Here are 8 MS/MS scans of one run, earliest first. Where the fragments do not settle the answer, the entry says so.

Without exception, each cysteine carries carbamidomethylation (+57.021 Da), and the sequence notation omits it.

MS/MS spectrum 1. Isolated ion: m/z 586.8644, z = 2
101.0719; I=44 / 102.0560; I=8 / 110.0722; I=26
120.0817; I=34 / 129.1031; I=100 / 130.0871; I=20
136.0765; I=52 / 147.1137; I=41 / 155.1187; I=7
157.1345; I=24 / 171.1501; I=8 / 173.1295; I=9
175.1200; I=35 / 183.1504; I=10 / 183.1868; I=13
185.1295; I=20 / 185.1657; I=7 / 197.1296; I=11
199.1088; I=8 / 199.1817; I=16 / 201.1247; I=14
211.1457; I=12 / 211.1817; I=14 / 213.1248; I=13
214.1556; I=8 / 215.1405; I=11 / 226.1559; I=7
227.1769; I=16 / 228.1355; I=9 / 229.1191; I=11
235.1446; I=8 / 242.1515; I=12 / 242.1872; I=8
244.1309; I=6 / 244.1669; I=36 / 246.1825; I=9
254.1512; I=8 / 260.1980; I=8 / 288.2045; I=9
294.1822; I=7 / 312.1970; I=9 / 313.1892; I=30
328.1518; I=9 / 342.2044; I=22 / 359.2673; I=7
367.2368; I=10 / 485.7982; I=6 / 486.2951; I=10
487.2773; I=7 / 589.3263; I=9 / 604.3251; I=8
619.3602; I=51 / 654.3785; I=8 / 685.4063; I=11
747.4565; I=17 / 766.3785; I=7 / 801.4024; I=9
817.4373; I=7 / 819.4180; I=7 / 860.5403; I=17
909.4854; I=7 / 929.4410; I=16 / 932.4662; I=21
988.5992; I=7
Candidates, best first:
#1 ALQLKPTFVR	confident
Bonds covered: 5 of 9
What each peak is:
101.0719; I=44 = imm(Q) / 102.0560; I=8 = unassigned / 110.0722; I=26 = unassigned
120.0817; I=34 = imm(F) / 129.1031; I=100 = unassigned / 130.0871; I=20 = unassigned
136.0765; I=52 = unassigned / 147.1137; I=41 = unassigned / 155.1187; I=7 = unassigned
157.1345; I=24 = a2 / 171.1501; I=8 = unassigned / 173.1295; I=9 = unassigned
175.1200; I=35 = y1 / 183.1504; I=10 = unassigned / 183.1868; I=13 = unassigned
185.1295; I=20 = b2 / 185.1657; I=7 = unassigned / 197.1296; I=11 = unassigned
199.1088; I=8 = unassigned / 199.1817; I=16 = unassigned / 201.1247; I=14 = unassigned
211.1457; I=12 = unassigned / 211.1817; I=14 = unassigned / 213.1248; I=13 = unassigned
214.1556; I=8 = unassigned / 215.1405; I=11 = unassigned / 226.1559; I=7 = unassigned
227.1769; I=16 = unassigned / 228.1355; I=9 = unassigned / 229.1191; I=11 = unassigned
235.1446; I=8 = unassigned / 242.1515; I=12 = unassigned / 242.1872; I=8 = unassigned
244.1309; I=6 = unassigned / 244.1669; I=36 = unassigned / 246.1825; I=9 = unassigned
254.1512; I=8 = unassigned / 260.1980; I=8 = unassigned / 288.2045; I=9 = unassigned
294.1822; I=7 = unassigned / 312.1970; I=9 = unassigned / 313.1892; I=30 = b3
328.1518; I=9 = unassigned / 342.2044; I=22 = unassigned / 359.2673; I=7 = unassigned
367.2368; I=10 = unassigned / 485.7982; I=6 = y8-H2O++ / 486.2951; I=10 = y8-NH3++
487.2773; I=7 = unassigned / 589.3263; I=9 = unassigned / 604.3251; I=8 = unassigned
619.3602; I=51 = y5 / 654.3785; I=8 = unassigned / 685.4063; I=11 = unassigned
747.4565; I=17 = y6 / 766.3785; I=7 = unassigned / 801.4024; I=9 = unassigned
817.4373; I=7 = unassigned / 819.4180; I=7 = unassigned / 860.5403; I=17 = y7
909.4854; I=7 = unassigned / 929.4410; I=16 = unassigned / 932.4662; I=21 = unassigned
988.5992; I=7 = y8

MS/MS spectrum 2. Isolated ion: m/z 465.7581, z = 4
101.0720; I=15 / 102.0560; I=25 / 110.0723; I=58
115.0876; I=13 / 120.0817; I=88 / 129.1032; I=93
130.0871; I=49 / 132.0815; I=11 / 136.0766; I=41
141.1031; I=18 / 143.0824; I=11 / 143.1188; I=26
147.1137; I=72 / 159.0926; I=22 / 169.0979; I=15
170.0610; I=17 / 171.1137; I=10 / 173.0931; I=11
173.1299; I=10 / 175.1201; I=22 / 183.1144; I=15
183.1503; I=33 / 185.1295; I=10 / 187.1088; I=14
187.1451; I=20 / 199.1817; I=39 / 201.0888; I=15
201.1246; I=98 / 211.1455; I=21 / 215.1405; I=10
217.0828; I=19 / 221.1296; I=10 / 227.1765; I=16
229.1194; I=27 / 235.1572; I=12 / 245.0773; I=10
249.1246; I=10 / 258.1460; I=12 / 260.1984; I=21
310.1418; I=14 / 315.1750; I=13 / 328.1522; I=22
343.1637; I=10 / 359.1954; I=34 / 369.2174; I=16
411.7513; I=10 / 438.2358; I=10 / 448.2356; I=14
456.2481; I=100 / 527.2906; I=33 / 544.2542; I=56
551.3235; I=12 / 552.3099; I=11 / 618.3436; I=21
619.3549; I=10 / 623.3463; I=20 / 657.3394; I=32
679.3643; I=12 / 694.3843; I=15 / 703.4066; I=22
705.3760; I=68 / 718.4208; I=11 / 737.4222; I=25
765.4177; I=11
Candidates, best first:
#1 LDEPPAHVLTVHYQLK	probable
Bonds covered: 6 of 15
What each peak is:
101.0720; I=15 = imm(Q) / 102.0560; I=25 = imm(E) / 110.0723; I=58 = imm(H)
115.0876; I=13 = unassigned / 120.0817; I=88 = unassigned / 129.1032; I=93 = y1-H2O
130.0871; I=49 = y1-NH3 / 132.0815; I=11 = unassigned / 136.0766; I=41 = imm(Y)
141.1031; I=18 = unassigned / 143.0824; I=11 = unassigned / 143.1188; I=26 = unassigned
147.1137; I=72 = y1 / 159.0926; I=22 = unassigned / 169.0979; I=15 = unassigned
170.0610; I=17 = unassigned / 171.1137; I=10 = unassigned / 173.0931; I=11 = unassigned
173.1299; I=10 = unassigned / 175.1201; I=22 = unassigned / 183.1144; I=15 = unassigned
183.1503; I=33 = unassigned / 185.1295; I=10 = unassigned / 187.1088; I=14 = unassigned
187.1451; I=20 = unassigned / 199.1817; I=39 = unassigned / 201.0888; I=15 = unassigned
201.1246; I=98 = a2 / 211.1455; I=21 = unassigned / 215.1405; I=10 = unassigned
217.0828; I=19 = unassigned / 221.1296; I=10 = unassigned / 227.1765; I=16 = unassigned
229.1194; I=27 = b2 / 235.1572; I=12 = unassigned / 245.0773; I=10 = unassigned
249.1246; I=10 = unassigned / 258.1460; I=12 = unassigned / 260.1984; I=21 = y2
310.1418; I=14 = unassigned / 315.1750; I=13 = unassigned / 328.1522; I=22 = unassigned
343.1637; I=10 = unassigned / 359.1954; I=34 = unassigned / 369.2174; I=16 = unassigned
411.7513; I=10 = unassigned / 438.2358; I=10 = unassigned / 448.2356; I=14 = unassigned
456.2481; I=100 = unassigned / 527.2906; I=33 = unassigned / 544.2542; I=56 = unassigned
551.3235; I=12 = y4 / 552.3099; I=11 = unassigned / 618.3436; I=21 = unassigned
619.3549; I=10 = y10++ / 623.3463; I=20 = unassigned / 657.3394; I=32 = unassigned
679.3643; I=12 = unassigned / 694.3843; I=15 = unassigned / 703.4066; I=22 = y12++
705.3760; I=68 = unassigned / 718.4208; I=11 = unassigned / 737.4222; I=25 = unassigned
765.4177; I=11 = unassigned

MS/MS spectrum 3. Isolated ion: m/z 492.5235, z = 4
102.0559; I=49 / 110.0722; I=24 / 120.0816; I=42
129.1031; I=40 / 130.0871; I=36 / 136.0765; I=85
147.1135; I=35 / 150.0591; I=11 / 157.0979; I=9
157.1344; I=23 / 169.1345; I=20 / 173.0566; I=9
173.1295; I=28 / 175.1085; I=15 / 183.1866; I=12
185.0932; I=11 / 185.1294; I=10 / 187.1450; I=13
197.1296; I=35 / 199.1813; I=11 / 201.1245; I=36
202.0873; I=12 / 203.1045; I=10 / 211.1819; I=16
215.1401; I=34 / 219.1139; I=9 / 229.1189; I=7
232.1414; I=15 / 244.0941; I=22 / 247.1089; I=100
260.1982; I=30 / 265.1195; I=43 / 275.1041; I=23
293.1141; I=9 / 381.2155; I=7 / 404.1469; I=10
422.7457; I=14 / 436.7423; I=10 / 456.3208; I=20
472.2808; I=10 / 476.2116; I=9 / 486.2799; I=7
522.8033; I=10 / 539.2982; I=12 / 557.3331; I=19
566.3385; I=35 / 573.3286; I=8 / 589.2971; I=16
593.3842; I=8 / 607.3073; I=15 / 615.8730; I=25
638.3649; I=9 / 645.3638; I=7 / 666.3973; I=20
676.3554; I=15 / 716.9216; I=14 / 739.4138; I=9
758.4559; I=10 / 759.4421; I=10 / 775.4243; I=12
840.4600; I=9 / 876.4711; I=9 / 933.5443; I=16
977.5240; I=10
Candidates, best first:
#1 EYELTTVGLRPDHPVLK	confident
Bonds covered: 9 of 16
What each peak is:
102.0559; I=49 = a1 / 110.0722; I=24 = imm(H) / 120.0816; I=42 = unassigned
129.1031; I=40 = y1-H2O / 130.0871; I=36 = y1-NH3 / 136.0765; I=85 = imm(Y)
147.1135; I=35 = y1 / 150.0591; I=11 = unassigned / 157.0979; I=9 = unassigned
157.1344; I=23 = unassigned / 169.1345; I=20 = unassigned / 173.0566; I=9 = unassigned
173.1295; I=28 = unassigned / 175.1085; I=15 = unassigned / 183.1866; I=12 = unassigned
185.0932; I=11 = unassigned / 185.1294; I=10 = unassigned / 187.1450; I=13 = unassigned
197.1296; I=35 = unassigned / 199.1813; I=11 = unassigned / 201.1245; I=36 = unassigned
202.0873; I=12 = unassigned / 203.1045; I=10 = unassigned / 211.1819; I=16 = unassigned
215.1401; I=34 = unassigned / 219.1139; I=9 = unassigned / 229.1189; I=7 = unassigned
232.1414; I=15 = unassigned / 244.0941; I=22 = unassigned / 247.1089; I=100 = unassigned
260.1982; I=30 = y2 / 265.1195; I=43 = a2 / 275.1041; I=23 = b2-H2O
293.1141; I=9 = b2 / 381.2155; I=7 = unassigned / 404.1469; I=10 = b3-H2O
422.7457; I=14 = unassigned / 436.7423; I=10 = unassigned / 456.3208; I=20 = y4
472.2808; I=10 = y8-H2O++ / 476.2116; I=9 = unassigned / 486.2799; I=7 = unassigned
522.8033; I=10 = unassigned / 539.2982; I=12 = unassigned / 557.3331; I=19 = y10-H2O++
566.3385; I=35 = y10++ / 573.3286; I=8 = unassigned / 589.2971; I=16 = unassigned
593.3842; I=8 = y5 / 607.3073; I=15 = unassigned / 615.8730; I=25 = y11++
638.3649; I=9 = unassigned / 645.3638; I=7 = unassigned / 666.3973; I=20 = y12++
676.3554; I=15 = unassigned / 716.9216; I=14 = y13++ / 739.4138; I=9 = unassigned
758.4559; I=10 = unassigned / 759.4421; I=10 = unassigned / 775.4243; I=12 = unassigned
840.4600; I=9 = unassigned / 876.4711; I=9 = unassigned / 933.5443; I=16 = unassigned
977.5240; I=10 = unassigned

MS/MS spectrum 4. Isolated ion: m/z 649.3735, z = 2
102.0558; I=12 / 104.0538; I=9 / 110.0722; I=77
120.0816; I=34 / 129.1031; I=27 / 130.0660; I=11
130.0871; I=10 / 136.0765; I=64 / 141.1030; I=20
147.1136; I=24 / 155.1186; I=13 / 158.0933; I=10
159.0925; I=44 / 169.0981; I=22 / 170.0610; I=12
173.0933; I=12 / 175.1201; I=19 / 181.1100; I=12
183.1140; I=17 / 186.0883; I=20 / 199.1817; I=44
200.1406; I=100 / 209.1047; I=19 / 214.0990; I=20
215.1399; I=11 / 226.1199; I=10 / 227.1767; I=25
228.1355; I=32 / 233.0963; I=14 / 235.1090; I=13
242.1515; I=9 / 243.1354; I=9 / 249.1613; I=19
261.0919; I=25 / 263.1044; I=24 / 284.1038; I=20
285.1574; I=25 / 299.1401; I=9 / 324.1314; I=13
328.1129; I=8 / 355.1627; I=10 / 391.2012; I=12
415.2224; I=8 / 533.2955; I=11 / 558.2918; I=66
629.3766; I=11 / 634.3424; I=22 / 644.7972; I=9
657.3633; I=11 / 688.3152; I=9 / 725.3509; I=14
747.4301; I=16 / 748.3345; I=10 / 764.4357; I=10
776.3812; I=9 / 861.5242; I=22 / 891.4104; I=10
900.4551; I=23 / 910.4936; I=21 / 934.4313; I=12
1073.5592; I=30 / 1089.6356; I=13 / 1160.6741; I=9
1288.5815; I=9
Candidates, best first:
#1 LLTAELVPQEGK	likely
#2 HADLPIIYTVR	unlikely
The evidence is split between these peptides.
What each peak is (top candidate):
102.0558; I=12 = imm(E) / 104.0538; I=9 = unassigned / 110.0722; I=77 = unassigned
120.0816; I=34 = unassigned / 129.1031; I=27 = y1-H2O / 130.0660; I=11 = unassigned
130.0871; I=10 = y1-NH3 / 136.0765; I=64 = unassigned / 141.1030; I=20 = unassigned
147.1136; I=24 = y1 / 155.1186; I=13 = unassigned / 158.0933; I=10 = unassigned
159.0925; I=44 = unassigned / 169.0981; I=22 = unassigned / 170.0610; I=12 = unassigned
173.0933; I=12 = unassigned / 175.1201; I=19 = unassigned / 181.1100; I=12 = unassigned
183.1140; I=17 = unassigned / 186.0883; I=20 = unassigned / 199.1817; I=44 = a2
200.1406; I=100 = unassigned / 209.1047; I=19 = unassigned / 214.0990; I=20 = unassigned
215.1399; I=11 = unassigned / 226.1199; I=10 = unassigned / 227.1767; I=25 = b2
228.1355; I=32 = unassigned / 233.0963; I=14 = unassigned / 235.1090; I=13 = unassigned
242.1515; I=9 = unassigned / 243.1354; I=9 = unassigned / 249.1613; I=19 = unassigned
261.0919; I=25 = unassigned / 263.1044; I=24 = unassigned / 284.1038; I=20 = unassigned
285.1574; I=25 = unassigned / 299.1401; I=9 = unassigned / 324.1314; I=13 = unassigned
328.1129; I=8 = unassigned / 355.1627; I=10 = unassigned / 391.2012; I=12 = unassigned
415.2224; I=8 = unassigned / 533.2955; I=11 = unassigned / 558.2918; I=66 = y5
629.3766; I=11 = unassigned / 634.3424; I=22 = unassigned / 644.7972; I=9 = unassigned
657.3633; I=11 = y6 / 688.3152; I=9 = unassigned / 725.3509; I=14 = unassigned
747.4301; I=16 = unassigned / 748.3345; I=10 = unassigned / 764.4357; I=10 = unassigned
776.3812; I=9 = unassigned / 861.5242; I=22 = unassigned / 891.4104; I=10 = unassigned
900.4551; I=23 = unassigned / 910.4936; I=21 = unassigned / 934.4313; I=12 = unassigned
1073.5592; I=30 = unassigned / 1089.6356; I=13 = unassigned / 1160.6741; I=9 = unassigned
1288.5815; I=9 = unassigned

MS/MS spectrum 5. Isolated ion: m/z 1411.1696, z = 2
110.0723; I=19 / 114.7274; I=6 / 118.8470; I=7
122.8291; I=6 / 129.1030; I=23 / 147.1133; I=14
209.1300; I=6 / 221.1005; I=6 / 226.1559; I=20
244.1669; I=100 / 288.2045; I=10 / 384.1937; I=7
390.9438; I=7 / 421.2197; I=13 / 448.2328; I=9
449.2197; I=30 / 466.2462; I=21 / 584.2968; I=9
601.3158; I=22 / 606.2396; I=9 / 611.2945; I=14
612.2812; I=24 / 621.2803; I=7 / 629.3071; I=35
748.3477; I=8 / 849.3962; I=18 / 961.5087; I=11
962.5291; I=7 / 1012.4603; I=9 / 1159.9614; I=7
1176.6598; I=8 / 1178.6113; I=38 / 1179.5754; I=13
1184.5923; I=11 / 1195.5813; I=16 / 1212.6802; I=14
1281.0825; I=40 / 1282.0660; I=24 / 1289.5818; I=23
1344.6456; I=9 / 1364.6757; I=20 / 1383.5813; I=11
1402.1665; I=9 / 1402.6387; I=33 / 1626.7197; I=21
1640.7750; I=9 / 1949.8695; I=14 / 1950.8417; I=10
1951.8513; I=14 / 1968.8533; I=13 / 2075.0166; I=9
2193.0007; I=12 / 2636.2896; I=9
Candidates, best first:
#1 QSLHYPKPEDPICIMYTSGSTGDPK	probable
Bonds covered: 8 of 24
What each peak is:
110.0723; I=19 = imm(H) / 114.7274; I=6 = unassigned / 118.8470; I=7 = unassigned
122.8291; I=6 = unassigned / 129.1030; I=23 = y1-H2O / 147.1133; I=14 = y1
209.1300; I=6 = unassigned / 221.1005; I=6 = unassigned / 226.1559; I=20 = y2-H2O
244.1669; I=100 = y2 / 288.2045; I=10 = unassigned / 384.1937; I=7 = unassigned
390.9438; I=7 = unassigned / 421.2197; I=13 = unassigned / 448.2328; I=9 = b4-H2O
449.2197; I=30 = b4-NH3 / 466.2462; I=21 = b4 / 584.2968; I=9 = unassigned
601.3158; I=22 = unassigned / 606.2396; I=9 = unassigned / 611.2945; I=14 = b5-H2O
612.2812; I=24 = b5-NH3 / 621.2803; I=7 = unassigned / 629.3071; I=35 = b5
748.3477; I=8 = y8 / 849.3962; I=18 = y9 / 961.5087; I=11 = unassigned
962.5291; I=7 = unassigned / 1012.4603; I=9 = y10 / 1159.9614; I=7 = unassigned
1176.6598; I=8 = unassigned / 1178.6113; I=38 = unassigned / 1179.5754; I=13 = unassigned
1184.5923; I=11 = unassigned / 1195.5813; I=16 = b10 / 1212.6802; I=14 = unassigned
1281.0825; I=40 = b23-NH3++ / 1282.0660; I=24 = unassigned / 1289.5818; I=23 = b23++
1344.6456; I=9 = unassigned / 1364.6757; I=20 = unassigned / 1383.5813; I=11 = unassigned
1402.1665; I=9 = precursor-H2O++ / 1402.6387; I=33 = precursor-NH3++ / 1626.7197; I=21 = unassigned
1640.7750; I=9 = unassigned / 1949.8695; I=14 = y18-H2O / 1950.8417; I=10 = y18-NH3
1951.8513; I=14 = y18-NH3 iso1 / 1968.8533; I=13 = unassigned / 2075.0166; I=9 = unassigned
2193.0007; I=12 = y20 / 2636.2896; I=9 = unassigned

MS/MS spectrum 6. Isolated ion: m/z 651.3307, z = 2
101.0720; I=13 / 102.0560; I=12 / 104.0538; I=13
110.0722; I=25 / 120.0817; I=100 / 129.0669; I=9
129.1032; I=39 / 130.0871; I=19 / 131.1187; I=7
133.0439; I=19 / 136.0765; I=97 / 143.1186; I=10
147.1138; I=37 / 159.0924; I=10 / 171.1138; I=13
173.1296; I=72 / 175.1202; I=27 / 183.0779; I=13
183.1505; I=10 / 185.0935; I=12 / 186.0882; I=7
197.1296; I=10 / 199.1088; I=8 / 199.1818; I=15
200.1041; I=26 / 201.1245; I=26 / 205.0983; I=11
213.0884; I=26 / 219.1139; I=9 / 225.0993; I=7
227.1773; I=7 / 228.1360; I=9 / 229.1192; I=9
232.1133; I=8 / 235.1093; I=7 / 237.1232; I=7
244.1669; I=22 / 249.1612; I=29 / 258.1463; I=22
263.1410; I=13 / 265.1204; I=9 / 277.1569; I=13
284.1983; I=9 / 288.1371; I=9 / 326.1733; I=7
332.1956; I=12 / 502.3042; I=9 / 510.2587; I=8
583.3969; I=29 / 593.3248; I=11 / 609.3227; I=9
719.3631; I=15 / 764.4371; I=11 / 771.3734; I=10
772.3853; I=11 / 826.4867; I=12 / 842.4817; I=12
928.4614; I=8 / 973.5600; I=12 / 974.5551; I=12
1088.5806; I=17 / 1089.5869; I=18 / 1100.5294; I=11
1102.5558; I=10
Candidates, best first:
#1 SLGAEAYVDFTK picked at isotope +1	likely
What each peak is:
101.0720; I=13 = unassigned / 102.0560; I=12 = imm(E) / 104.0538; I=13 = unassigned
110.0722; I=25 = unassigned / 120.0817; I=100 = imm(F) / 129.0669; I=9 = unassigned
129.1032; I=39 = y1-H2O / 130.0871; I=19 = y1-NH3 / 131.1187; I=7 = unassigned
133.0439; I=19 = unassigned / 136.0765; I=97 = imm(Y) / 143.1186; I=10 = unassigned
147.1138; I=37 = y1 / 159.0924; I=10 = unassigned / 171.1138; I=13 = unassigned
173.1296; I=72 = a2 / 175.1202; I=27 = unassigned / 183.0779; I=13 = unassigned
183.1505; I=10 = unassigned / 185.0935; I=12 = unassigned / 186.0882; I=7 = unassigned
197.1296; I=10 = unassigned / 199.1088; I=8 = unassigned / 199.1818; I=15 = unassigned
200.1041; I=26 = unassigned / 201.1245; I=26 = b2 / 205.0983; I=11 = unassigned
213.0884; I=26 = unassigned / 219.1139; I=9 = unassigned / 225.0993; I=7 = unassigned
227.1773; I=7 = unassigned / 228.1360; I=9 = unassigned / 229.1192; I=9 = unassigned
232.1133; I=8 = unassigned / 235.1093; I=7 = unassigned / 237.1232; I=7 = unassigned
244.1669; I=22 = unassigned / 249.1612; I=29 = unassigned / 258.1463; I=22 = b3
263.1410; I=13 = unassigned / 265.1204; I=9 = unassigned / 277.1569; I=13 = unassigned
284.1983; I=9 = unassigned / 288.1371; I=9 = unassigned / 326.1733; I=7 = unassigned
332.1956; I=12 = unassigned / 502.3042; I=9 = unassigned / 510.2587; I=8 = y4
583.3969; I=29 = unassigned / 593.3248; I=11 = unassigned / 609.3227; I=9 = y5
719.3631; I=15 = unassigned / 764.4371; I=11 = unassigned / 771.3734; I=10 = unassigned
772.3853; I=11 = y6 / 826.4867; I=12 = unassigned / 842.4817; I=12 = unassigned
928.4614; I=8 = unassigned / 973.5600; I=12 = unassigned / 974.5551; I=12 = unassigned
1088.5806; I=17 = unassigned / 1089.5869; I=18 = unassigned / 1100.5294; I=11 = y10
1102.5558; I=10 = unassigned
Likely co-fragmented peptide: LPDFNEPVVLR [z=2] - y1 175.1202, b3 326.1733, y5 583.3969, y7 826.4867, y9 1088.5806

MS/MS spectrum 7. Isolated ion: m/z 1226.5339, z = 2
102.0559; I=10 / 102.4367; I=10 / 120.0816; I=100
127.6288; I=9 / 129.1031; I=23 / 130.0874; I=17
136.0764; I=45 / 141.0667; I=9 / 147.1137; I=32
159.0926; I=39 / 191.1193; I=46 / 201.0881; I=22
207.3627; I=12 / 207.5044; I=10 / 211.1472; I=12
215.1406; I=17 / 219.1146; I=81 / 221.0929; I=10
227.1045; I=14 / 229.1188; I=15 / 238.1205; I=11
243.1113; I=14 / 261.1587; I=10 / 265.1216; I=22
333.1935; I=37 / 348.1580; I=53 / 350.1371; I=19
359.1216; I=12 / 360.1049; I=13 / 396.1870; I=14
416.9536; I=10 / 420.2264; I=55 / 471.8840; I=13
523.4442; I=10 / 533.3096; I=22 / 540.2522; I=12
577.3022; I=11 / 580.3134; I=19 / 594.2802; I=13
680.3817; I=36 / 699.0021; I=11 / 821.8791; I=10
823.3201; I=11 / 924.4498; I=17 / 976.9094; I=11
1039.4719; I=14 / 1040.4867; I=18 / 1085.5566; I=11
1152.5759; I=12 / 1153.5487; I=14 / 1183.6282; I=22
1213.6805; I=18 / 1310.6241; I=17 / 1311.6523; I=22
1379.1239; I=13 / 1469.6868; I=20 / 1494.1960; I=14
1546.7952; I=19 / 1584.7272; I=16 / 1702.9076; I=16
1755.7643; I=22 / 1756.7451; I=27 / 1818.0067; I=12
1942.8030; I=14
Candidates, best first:
#1 FAEYGEGDDGTGTLDEDFLSWK	confident
Bonds covered: 12 of 21
What each peak is:
102.0559; I=10 = imm(E) / 102.4367; I=10 = unassigned / 120.0816; I=100 = imm(F)
127.6288; I=9 = unassigned / 129.1031; I=23 = y1-H2O / 130.0874; I=17 = y1-NH3
136.0764; I=45 = imm(Y) / 141.0667; I=9 = unassigned / 147.1137; I=32 = y1
159.0926; I=39 = imm(W) / 191.1193; I=46 = a2 / 201.0881; I=22 = internal AE
207.3627; I=12 = unassigned / 207.5044; I=10 = unassigned / 211.1472; I=12 = unassigned
215.1406; I=17 = internal TL / 219.1146; I=81 = b2 / 221.0929; I=10 = internal YG
227.1045; I=14 = unassigned / 229.1188; I=15 = internal LD / 238.1205; I=11 = unassigned
243.1113; I=14 = unassigned / 261.1587; I=10 = internal FL / 265.1216; I=22 = unassigned
333.1935; I=37 = y2 / 348.1580; I=53 = b3 / 350.1371; I=19 = internal EYG
359.1216; I=12 = internal GEGD / 360.1049; I=13 = internal DED / 396.1870; I=14 = unassigned
416.9536; I=10 = unassigned / 420.2264; I=55 = y3 / 471.8840; I=13 = unassigned
523.4442; I=10 = unassigned / 533.3096; I=22 = y4 / 540.2522; I=12 = unassigned
577.3022; I=11 = unassigned / 580.3134; I=19 = unassigned / 594.2802; I=13 = unassigned
680.3817; I=36 = y5 / 699.0021; I=11 = unassigned / 821.8791; I=10 = unassigned
823.3201; I=11 = unassigned / 924.4498; I=17 = y7 / 976.9094; I=11 = unassigned
1039.4719; I=14 = y8 / 1040.4867; I=18 = unassigned / 1085.5566; I=11 = unassigned
1152.5759; I=12 = y9 / 1153.5487; I=14 = unassigned / 1183.6282; I=22 = unassigned
1213.6805; I=18 = unassigned / 1310.6241; I=17 = y11 / 1311.6523; I=22 = unassigned
1379.1239; I=13 = unassigned / 1469.6868; I=20 = unassigned / 1494.1960; I=14 = unassigned
1546.7952; I=19 = unassigned / 1584.7272; I=16 = unassigned / 1702.9076; I=16 = unassigned
1755.7643; I=22 = y16 / 1756.7451; I=27 = unassigned / 1818.0067; I=12 = unassigned
1942.8030; I=14 = unassigned

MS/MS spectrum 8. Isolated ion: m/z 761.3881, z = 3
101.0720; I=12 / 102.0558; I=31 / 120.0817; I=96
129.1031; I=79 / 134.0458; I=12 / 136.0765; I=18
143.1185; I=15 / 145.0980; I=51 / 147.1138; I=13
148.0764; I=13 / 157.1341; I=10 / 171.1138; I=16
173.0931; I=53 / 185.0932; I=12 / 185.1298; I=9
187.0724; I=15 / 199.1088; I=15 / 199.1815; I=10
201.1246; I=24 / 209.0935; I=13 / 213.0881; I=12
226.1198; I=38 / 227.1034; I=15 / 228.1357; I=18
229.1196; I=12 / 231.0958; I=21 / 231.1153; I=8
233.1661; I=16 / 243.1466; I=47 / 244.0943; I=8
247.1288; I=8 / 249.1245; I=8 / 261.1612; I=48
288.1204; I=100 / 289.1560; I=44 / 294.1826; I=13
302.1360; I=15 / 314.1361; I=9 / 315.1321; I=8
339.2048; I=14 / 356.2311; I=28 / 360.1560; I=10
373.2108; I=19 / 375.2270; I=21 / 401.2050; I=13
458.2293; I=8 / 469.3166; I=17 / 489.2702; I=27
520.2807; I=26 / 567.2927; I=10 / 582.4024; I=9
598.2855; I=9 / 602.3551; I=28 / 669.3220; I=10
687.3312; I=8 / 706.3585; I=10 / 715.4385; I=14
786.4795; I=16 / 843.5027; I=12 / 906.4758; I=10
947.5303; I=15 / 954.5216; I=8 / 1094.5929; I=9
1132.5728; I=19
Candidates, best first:
#1 TADIGGTATTTEFTEAIINKLD	confident
Bonds covered: 12 of 21
What each peak is:
101.0720; I=12 = unassigned / 102.0558; I=31 = imm(E) / 120.0817; I=96 = imm(F)
129.1031; I=79 = unassigned / 134.0458; I=12 = y1 / 136.0765; I=18 = unassigned
143.1185; I=15 = unassigned / 145.0980; I=51 = a2 / 147.1138; I=13 = unassigned
148.0764; I=13 = unassigned / 157.1341; I=10 = unassigned / 171.1138; I=16 = unassigned
173.0931; I=53 = b2 / 185.0932; I=12 = unassigned / 185.1298; I=9 = unassigned
187.0724; I=15 = unassigned / 199.1088; I=15 = unassigned / 199.1815; I=10 = unassigned
201.1246; I=24 = unassigned / 209.0935; I=13 = unassigned / 213.0881; I=12 = unassigned
226.1198; I=38 = unassigned / 227.1034; I=15 = unassigned / 228.1357; I=18 = internal IGG
229.1196; I=12 = y2-H2O / 231.0958; I=21 = unassigned / 231.1153; I=8 = unassigned
233.1661; I=16 = unassigned / 243.1466; I=47 = unassigned / 244.0943; I=8 = unassigned
247.1288; I=8 = y2 / 249.1245; I=8 = unassigned / 261.1612; I=48 = unassigned
288.1204; I=100 = b3 / 289.1560; I=44 = unassigned / 294.1826; I=13 = unassigned
302.1360; I=15 = internal TEA / 314.1361; I=9 = unassigned / 315.1321; I=8 = unassigned
339.2048; I=14 = unassigned / 356.2311; I=28 = internal INK / 360.1560; I=10 = unassigned
373.2108; I=19 = a4 / 375.2270; I=21 = y3 / 401.2050; I=13 = b4
458.2293; I=8 = b5 / 469.3166; I=17 = internal IINK / 489.2702; I=27 = y4
520.2807; I=26 = unassigned / 567.2927; I=10 = unassigned / 582.4024; I=9 = unassigned
598.2855; I=9 = b7-H2O / 602.3551; I=28 = y5 / 669.3220; I=10 = b8-H2O
687.3312; I=8 = b8 / 706.3585; I=10 = unassigned / 715.4385; I=14 = y6
786.4795; I=16 = y7 / 843.5027; I=12 = unassigned / 906.4758; I=10 = unassigned
947.5303; I=15 = unassigned / 954.5216; I=8 = unassigned / 1094.5929; I=9 = unassigned
1132.5728; I=19 = unassigned

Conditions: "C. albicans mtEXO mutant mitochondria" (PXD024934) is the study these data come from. Sample from Candida albicans. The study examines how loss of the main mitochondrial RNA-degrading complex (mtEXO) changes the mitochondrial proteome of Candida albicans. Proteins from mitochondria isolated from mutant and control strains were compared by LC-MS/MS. Recorded for this sample: material: isolated mitochondria; extract: FASP trypsin digest. The enzyme used for digestion was trypsin. Instrument = LTQ Orbitrap Elite; fragmentation = HCD.